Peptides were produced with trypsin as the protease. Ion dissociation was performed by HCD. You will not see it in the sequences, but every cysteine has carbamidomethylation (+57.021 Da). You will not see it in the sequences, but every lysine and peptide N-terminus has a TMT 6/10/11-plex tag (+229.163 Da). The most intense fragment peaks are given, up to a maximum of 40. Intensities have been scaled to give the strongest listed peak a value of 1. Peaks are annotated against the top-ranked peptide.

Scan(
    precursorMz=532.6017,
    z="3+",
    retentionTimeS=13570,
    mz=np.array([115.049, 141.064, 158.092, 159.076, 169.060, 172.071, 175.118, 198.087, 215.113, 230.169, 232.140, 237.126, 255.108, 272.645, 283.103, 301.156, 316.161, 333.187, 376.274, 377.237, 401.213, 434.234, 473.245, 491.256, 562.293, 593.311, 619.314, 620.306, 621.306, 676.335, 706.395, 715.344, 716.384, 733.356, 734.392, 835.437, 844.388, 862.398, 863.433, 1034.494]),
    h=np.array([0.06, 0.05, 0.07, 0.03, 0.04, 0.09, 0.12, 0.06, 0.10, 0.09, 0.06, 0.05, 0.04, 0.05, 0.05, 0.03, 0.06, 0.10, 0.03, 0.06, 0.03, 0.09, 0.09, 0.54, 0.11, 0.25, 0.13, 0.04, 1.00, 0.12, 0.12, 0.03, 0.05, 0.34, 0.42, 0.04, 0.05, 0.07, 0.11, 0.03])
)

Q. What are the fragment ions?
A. 175.118 is y1 +R; 232.140 is y2 +G; 333.187 is y3 +T; 434.234 is y4 +T; 491.256 is y5 +G; 562.293 is y6 +A; 619.314 is y7 +G; 676.335 is y8 +G; 733.356 is y9 +G; 862.398 is y10 +E; 377.237 is b1 +F; 621.306 is b3 +DE; 734.392 is b4 +L; 863.433 is b5 +E; 1034.494 is b8 +GGG; 158.092 is y1-NH3; 215.113 is y2-NH3; 316.161 is y3-NH3; 473.245 is y5-H2O; 237.126 is y5-H2O²⁺; 272.645 is y6-H2O²⁺; 301.156 is y7-H2O²⁺; 715.344 is y9-H2O; 844.388 is y10-H2O; 716.384 is b4-H2O; 593.311 is a3; 706.395 is a4; 835.437 is a5; 115.049 is internal GG; 141.064 is internal GT-H2O; 159.076 is internal GT; 172.071 is internal GGG; 230.169 is cleaved tag

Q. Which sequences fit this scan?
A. FDELEGGGAGTTGR, secure

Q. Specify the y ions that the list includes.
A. y1, y2, y3, y4, y5, y6, y7, y8, y9 and y10.